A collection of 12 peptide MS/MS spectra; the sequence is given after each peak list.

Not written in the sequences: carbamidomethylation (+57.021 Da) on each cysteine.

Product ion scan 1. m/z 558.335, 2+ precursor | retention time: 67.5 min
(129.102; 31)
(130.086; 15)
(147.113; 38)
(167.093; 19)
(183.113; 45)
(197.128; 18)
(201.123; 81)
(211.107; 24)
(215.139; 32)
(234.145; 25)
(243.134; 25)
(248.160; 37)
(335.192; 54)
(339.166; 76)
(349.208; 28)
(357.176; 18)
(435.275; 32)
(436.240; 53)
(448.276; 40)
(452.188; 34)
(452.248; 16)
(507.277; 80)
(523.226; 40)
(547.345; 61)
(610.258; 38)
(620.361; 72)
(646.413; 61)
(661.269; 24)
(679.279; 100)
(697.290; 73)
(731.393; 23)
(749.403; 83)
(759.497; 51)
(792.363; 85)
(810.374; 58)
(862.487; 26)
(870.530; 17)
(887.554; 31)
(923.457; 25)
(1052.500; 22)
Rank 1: EVQLVVITSK
Conf.: confident
Peak annotations:
* 147.113 = y1
* 234.145 = y2
* 335.192 = y3
* 448.276 = y4
* 547.345 = y5
* 646.413 = y6
* 759.497 = y7
* 887.554 = y8
* 357.176 = b3
* 129.102 = y1-H2O
* 130.086 = y1-NH3
* 870.530 = y8-NH3
* 435.275 = y8-H2O^2
* 211.107 = b2-H2O
* 339.166 = b3-H2O
* 452.248 = b4-H2O
* 201.123 = a2

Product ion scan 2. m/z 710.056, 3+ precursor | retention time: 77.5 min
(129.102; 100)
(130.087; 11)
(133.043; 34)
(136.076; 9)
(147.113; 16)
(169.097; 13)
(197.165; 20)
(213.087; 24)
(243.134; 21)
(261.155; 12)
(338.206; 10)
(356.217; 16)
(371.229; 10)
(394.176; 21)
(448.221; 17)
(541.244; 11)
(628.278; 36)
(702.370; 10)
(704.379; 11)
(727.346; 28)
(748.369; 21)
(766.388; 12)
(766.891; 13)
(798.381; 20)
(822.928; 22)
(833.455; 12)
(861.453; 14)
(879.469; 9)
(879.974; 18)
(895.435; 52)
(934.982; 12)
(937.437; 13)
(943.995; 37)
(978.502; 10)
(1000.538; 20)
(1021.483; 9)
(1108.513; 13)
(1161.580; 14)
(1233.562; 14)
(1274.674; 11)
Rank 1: KIELLEQLNCQIRQTNK
Conf.: confident
Peak annotations:
* 147.113 = y1
* 261.155 = y2
* 1161.580 = y9
* 1274.674 = y10
* 766.388 = y12^2
* 822.928 = y13^2
* 879.469 = y14^2
* 943.995 = y15^2
* 1000.538 = y16^2
* 371.229 = b3
* 129.102 = y1-H2O
* 130.087 = y1-NH3
* 934.982 = y15-H2O^2
* 704.379 = prec-NH3^3
* 338.206 = int IEL-H2O
* 356.217 = int IEL
* 133.043 = Imm-C(cam)
* 766.891 = y12^2 M+1
* 879.974 = y14^2 M+1

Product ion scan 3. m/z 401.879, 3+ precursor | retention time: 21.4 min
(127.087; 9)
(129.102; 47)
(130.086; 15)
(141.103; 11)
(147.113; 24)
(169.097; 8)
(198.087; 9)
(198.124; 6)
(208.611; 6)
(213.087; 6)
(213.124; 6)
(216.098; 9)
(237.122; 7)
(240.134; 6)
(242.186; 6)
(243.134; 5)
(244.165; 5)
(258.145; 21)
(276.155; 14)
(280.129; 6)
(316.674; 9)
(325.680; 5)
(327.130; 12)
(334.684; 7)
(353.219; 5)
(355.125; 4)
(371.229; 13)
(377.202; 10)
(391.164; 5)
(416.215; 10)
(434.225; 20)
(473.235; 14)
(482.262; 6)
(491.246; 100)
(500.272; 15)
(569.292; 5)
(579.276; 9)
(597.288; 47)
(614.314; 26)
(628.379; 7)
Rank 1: KLEENVGGTEK
Conf.: confident
Peak annotations:
* 147.113 = y1
* 276.155 = y2
* 377.202 = y3
* 434.225 = y4
* 491.246 = y5
* 242.186 = b2
* 371.229 = b3
* 500.272 = b4
* 614.314 = b5
* 129.102 = y1-H2O
* 130.086 = y1-NH3
* 258.145 = y2-H2O
* 416.215 = y4-H2O
* 208.611 = y4-H2O^2
* 473.235 = y5-H2O
* 237.122 = y5-H2O^2
* 353.219 = b3-H2O
* 482.262 = b4-H2O
* 597.288 = b5-NH3
* 198.087 = int GGT-H2O
* 216.098 = int GGT
* 243.134 = int LE

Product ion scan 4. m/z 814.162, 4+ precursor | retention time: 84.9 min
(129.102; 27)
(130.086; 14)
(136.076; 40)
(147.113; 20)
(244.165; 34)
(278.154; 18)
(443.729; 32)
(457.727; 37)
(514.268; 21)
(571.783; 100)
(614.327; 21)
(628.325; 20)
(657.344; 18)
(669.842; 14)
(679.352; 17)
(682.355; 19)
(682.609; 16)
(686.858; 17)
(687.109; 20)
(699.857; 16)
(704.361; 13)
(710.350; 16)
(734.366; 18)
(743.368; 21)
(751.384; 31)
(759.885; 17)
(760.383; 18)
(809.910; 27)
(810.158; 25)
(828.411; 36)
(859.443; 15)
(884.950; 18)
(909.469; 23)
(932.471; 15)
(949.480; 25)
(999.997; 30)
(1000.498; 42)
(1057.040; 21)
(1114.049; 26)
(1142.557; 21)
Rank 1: TGGELRHYIDITELHVPRAGMEVHTYMK
Conf.: probable
Peak annotations:
* 147.113 = y1
* 278.154 = y2
* 710.350 = y12^2
* 759.885 = y13^2
* 828.411 = y14^2
* 884.950 = y15^2
* 949.480 = y16^2
* 999.997 = y17^2
* 1114.049 = y19^2
* 614.327 = b6
* 751.384 = b7
* 457.727 = b8^2
* 514.268 = b9^2
* 1142.557 = b10
* 571.783 = b10^2
* 628.325 = b11^2
* 743.368 = b13^2
* 129.102 = y1-H2O
* 130.086 = y1-NH3
* 760.383 = y6-H2O
* 669.842 = b12-H2O^2
* 859.443 = b15-H2O^2
* 909.469 = b16-NH3^2
* 809.910 = prec-NH3^4
* 136.076 = Imm-Y
* 810.158 = prec-NH3^4 M+1
* 1000.498 = y17^2 M+1

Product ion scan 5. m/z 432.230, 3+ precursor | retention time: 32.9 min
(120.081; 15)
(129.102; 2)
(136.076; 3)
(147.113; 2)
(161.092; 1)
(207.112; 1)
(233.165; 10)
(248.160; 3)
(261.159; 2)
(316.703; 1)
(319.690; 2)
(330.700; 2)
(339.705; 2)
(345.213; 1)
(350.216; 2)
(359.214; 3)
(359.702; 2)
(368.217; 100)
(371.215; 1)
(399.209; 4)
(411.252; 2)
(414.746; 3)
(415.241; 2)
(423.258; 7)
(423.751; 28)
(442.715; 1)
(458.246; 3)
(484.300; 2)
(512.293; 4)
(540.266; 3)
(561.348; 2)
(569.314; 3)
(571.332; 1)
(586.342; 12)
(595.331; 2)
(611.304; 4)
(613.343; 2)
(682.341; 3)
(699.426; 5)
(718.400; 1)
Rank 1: NRGALTAAYETK
Conf.: probable
Peak annotations:
* 147.113 = y1
* 248.160 = y2
* 540.266 = y4
* 611.304 = y5
* 682.341 = y6
* 399.209 = b4
* 512.293 = b5
* 613.343 = b6
* 129.102 = y1-H2O
* 595.331 = b6-H2O
* 371.215 = a4
* 484.300 = a5
* 136.076 = Imm-Y

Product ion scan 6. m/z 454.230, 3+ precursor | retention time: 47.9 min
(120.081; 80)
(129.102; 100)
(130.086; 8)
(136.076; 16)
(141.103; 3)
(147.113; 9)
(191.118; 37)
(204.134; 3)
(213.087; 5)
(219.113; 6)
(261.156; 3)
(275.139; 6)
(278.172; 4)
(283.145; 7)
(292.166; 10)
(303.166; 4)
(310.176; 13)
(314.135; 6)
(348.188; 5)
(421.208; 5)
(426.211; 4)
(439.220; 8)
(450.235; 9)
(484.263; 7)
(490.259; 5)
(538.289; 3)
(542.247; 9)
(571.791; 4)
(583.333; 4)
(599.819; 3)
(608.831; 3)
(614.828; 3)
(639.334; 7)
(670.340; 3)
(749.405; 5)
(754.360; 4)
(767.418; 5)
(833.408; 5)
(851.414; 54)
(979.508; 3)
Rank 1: AFYKPDTVEYK
Conf.: confident
Peak annotations:
* 147.113 = y1
* 310.176 = y2
* 439.220 = y3
* 538.289 = y4
* 639.334 = y5
* 754.360 = y6
* 851.414 = y7
* 426.211 = y7^2
* 979.508 = y8
* 490.259 = y8^2
* 571.791 = y9^2
* 219.113 = b2
* 129.102 = y1-H2O
* 130.086 = y1-NH3
* 292.166 = y2-H2O
* 421.208 = y3-H2O
* 833.408 = y7-H2O
* 191.118 = a2
* 213.087 = int PD
* 314.135 = int PDT
* 542.247 = int PDTVE
* 120.081 = Imm-F
* 136.076 = Imm-Y

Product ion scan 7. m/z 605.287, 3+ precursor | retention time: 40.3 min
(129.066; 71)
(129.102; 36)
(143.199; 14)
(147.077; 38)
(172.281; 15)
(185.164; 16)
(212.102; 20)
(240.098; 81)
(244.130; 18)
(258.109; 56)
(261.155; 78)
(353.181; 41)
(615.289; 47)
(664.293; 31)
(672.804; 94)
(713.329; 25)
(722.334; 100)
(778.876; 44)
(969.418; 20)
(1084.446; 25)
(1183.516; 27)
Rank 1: EQIVDTSHREWGDNK
Conf.: probable
Peak annotations:
* 261.155 = y2
* 615.289 = y10^2
* 672.804 = y11^2
* 722.334 = y12^2
* 778.876 = y13^2
* 258.109 = b2
* 129.102 = y1-H2O
* 244.130 = y2-NH3
* 664.293 = y11-NH3^2
* 713.329 = y12-H2O^2
* 240.098 = b2-H2O
* 353.181 = b3-H2O

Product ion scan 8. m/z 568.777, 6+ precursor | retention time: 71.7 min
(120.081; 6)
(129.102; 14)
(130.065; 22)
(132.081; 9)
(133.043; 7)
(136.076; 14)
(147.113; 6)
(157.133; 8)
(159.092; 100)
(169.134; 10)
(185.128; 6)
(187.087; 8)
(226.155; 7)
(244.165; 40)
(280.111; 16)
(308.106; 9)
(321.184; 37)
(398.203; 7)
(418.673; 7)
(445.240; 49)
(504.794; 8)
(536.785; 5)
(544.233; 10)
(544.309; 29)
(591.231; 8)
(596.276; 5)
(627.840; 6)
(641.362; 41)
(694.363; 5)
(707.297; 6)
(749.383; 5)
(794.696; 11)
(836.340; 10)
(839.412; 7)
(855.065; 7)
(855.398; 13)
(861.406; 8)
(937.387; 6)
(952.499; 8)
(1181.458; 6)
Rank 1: CFVHYETEDQAVETRHALHGVTWPVSNPK
Conf.: probable
Peak annotations:
* 147.113 = y1
* 244.165 = y2
* 445.240 = y4
* 544.309 = y5
* 641.362 = y6
* 321.184 = y6^2
* 308.106 = b2
* 544.233 = b4
* 707.297 = b5
* 836.340 = b6
* 418.673 = b6^2
* 937.387 = b7
* 1181.458 = b9
* 591.231 = b9^2
* 129.102 = y1-H2O
* 226.155 = y2-H2O
* 133.043 = a1
* 280.111 = a2
* 157.133 = int AL-CO
* 185.128 = int AL
* 398.203 = int PVSN
* 120.081 = Imm-F
* 136.076 = Imm-Y
* 159.092 = Imm-W

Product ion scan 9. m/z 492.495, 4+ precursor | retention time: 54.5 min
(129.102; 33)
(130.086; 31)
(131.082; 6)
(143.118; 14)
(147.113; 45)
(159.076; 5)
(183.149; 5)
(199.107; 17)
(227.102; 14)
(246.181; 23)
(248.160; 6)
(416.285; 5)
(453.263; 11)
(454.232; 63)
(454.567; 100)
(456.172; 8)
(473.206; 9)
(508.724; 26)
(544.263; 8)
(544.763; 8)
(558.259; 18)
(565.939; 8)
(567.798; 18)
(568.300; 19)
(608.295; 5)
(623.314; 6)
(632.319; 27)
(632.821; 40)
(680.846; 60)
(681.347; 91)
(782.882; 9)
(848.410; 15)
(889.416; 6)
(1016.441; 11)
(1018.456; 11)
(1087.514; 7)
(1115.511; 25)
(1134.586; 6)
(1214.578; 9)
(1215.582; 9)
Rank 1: TGIMEMRASLQDKEETK
Conf.: probable
Peak annotations:
* 147.113 = y1
* 248.160 = y2
* 782.882 = y13^2
* 848.410 = y14^2
* 565.939 = y14^3
* 159.076 = b2
* 129.102 = y1-H2O
* 130.086 = y1-NH3
* 131.082 = a2

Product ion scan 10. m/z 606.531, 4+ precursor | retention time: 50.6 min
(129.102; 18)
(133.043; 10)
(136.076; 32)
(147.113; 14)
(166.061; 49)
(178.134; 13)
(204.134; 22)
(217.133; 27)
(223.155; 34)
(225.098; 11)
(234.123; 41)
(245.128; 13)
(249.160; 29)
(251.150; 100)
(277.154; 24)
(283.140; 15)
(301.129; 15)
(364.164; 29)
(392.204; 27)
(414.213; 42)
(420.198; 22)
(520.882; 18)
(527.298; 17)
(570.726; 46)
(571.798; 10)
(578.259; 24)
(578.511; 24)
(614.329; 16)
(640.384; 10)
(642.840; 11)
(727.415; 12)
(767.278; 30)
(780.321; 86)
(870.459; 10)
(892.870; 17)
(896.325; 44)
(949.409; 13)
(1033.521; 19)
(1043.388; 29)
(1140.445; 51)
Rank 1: LHYLISHPGQHPFECNECGK
Conf.: confident
Peak annotations:
* 147.113 = y1
* 204.134 = y2
* 364.164 = y3
* 767.278 = y6
* 896.325 = y7
* 1043.388 = y8
* 1140.445 = y9
* 570.726 = y9^2
* 780.321 = y13^2
* 578.259 = y19^4
* 251.150 = b2
* 414.213 = b3
* 527.298 = b4
* 640.384 = b5
* 727.415 = b6
* 129.102 = y1-H2O
* 223.155 = a2
* 217.133 = int PF-CO
* 225.098 = int SH
* 245.128 = int PF
* 249.160 = int YL-CO
* 277.154 = int YL
* 283.140 = int PGQ
* 301.129 = int HY
* 420.198 = int HPGQ
* 133.043 = Imm-C(cam)
* 136.076 = Imm-Y
* 578.511 = y19^4 M+1

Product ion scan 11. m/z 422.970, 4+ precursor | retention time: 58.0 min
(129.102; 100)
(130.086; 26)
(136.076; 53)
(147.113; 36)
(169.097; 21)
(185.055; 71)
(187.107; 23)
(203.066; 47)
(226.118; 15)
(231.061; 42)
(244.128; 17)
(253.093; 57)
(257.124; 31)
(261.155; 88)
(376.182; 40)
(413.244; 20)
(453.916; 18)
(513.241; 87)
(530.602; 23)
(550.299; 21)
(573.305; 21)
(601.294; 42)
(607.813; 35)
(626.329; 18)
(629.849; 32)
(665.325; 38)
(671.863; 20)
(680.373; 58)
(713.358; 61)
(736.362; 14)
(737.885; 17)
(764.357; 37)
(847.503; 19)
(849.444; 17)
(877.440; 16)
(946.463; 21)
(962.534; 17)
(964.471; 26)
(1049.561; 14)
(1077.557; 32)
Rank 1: VDDTIRYLSLHDNK
Conf.: confident
Peak annotations:
* 147.113 = y1
* 261.155 = y2
* 376.182 = y3
* 513.241 = y4
* 257.124 = y4^2
* 626.329 = y5
* 713.358 = y6
* 573.305 = y9^2
* 629.849 = y10^2
* 680.373 = y11^2
* 453.916 = y11^3
* 737.885 = y12^2
* 530.602 = y13^3
* 129.102 = y1-H2O
* 130.086 = y1-NH3
* 244.128 = y2-NH3
* 671.863 = y11-NH3^2
* 187.107 = a2
* 203.066 = int DD-CO
* 231.061 = int DD
* 253.093 = int HD
* 136.076 = Imm-Y

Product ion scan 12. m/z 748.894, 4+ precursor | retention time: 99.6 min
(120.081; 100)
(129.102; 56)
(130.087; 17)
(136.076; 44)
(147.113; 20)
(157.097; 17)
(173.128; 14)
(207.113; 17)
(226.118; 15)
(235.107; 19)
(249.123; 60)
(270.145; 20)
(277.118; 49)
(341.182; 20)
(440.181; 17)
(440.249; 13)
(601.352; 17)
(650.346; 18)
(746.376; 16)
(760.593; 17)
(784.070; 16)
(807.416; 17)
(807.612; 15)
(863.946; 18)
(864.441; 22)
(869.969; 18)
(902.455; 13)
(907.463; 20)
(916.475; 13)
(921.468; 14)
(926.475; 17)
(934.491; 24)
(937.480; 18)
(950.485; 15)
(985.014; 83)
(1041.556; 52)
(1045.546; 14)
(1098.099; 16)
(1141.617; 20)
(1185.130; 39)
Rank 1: FEYAISSLITESQNSLNRHLRSVAEK
Conf.: probable
Peak annotations:
* 147.113 = y1
* 869.969 = y15^2
* 934.491 = y16^2
* 985.014 = y17^2
* 1041.556 = y18^2
* 1098.099 = y19^2
* 1141.617 = y20^2
* 1185.130 = y21^2
* 277.118 = b2
* 440.181 = b3
* 129.102 = y1-H2O
* 130.087 = y1-NH3
* 249.123 = a2
* 207.113 = int YA-CO
* 235.107 = int YA
* 120.081 = Imm-F
* 136.076 = Imm-Y

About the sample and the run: The sample is from Trichoplusia ni. Sample conditions: strain: High Five cells; material: purified recombinant human UBR4/KCMF1/CALM1 complex with copurified insect proteins; extract: HisTrap affinity and size-exclusion purification. The digest was prepared with trypsin. The instrument was Orbitrap Exploris 480, and the fragmentation method was HCD.